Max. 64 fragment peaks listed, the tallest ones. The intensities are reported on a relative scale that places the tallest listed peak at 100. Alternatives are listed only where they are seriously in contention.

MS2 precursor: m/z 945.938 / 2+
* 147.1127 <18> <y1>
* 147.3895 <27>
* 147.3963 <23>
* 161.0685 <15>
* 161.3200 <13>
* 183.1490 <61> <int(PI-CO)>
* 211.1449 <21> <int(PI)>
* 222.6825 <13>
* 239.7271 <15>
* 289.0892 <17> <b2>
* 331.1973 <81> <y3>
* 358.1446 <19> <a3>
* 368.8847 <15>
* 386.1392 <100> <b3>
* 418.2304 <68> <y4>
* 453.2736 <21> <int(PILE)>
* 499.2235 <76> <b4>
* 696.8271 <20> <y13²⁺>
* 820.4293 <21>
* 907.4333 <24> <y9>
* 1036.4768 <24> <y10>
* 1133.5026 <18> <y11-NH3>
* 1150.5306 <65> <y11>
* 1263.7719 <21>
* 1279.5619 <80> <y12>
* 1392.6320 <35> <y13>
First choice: (+42.01)-MDPILENESATTESPSK
ID confidence: 99%
Alternatives: none in contention
Formula: C78H127N19O33S; Calculated monoisotopic mass: 1889.8564 Da; Share of listed intensity explained: 82%; Source protein: 5'-AMP-activated protein kinase subunit gamma-2-like (LOC113493497, A0A7E5VGC7); Taxon: Trichoplusia ni; Order not shown by the fragments: M1-D2, S9-E13, P15-S16

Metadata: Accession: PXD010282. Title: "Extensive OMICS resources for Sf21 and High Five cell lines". The study's record names Spodoptera frugiperda and Trichoplusia ni. Sample conditions: strain: High Five; material: cells; extract: tryptic peptides, high pH reversed-phase prefractionated; method: MaxQuant Andromeda peak list, HCD FTMS. Protease for the digest: trypsin. Charge deconvolution was applied to those fragments whose charge was readable.